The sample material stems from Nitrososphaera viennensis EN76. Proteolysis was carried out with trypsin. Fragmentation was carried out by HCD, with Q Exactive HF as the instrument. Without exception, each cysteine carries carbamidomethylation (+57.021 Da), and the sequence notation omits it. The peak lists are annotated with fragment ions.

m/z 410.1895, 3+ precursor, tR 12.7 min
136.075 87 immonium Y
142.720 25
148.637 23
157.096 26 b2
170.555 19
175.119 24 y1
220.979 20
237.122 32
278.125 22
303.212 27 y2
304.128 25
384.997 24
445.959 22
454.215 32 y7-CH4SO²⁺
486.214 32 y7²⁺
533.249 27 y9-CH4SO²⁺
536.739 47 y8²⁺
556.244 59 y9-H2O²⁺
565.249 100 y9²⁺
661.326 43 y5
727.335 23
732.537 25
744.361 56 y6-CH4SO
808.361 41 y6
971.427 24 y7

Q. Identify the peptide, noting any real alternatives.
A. VGTYM[+15.9949]NDEKR, very strong, 99%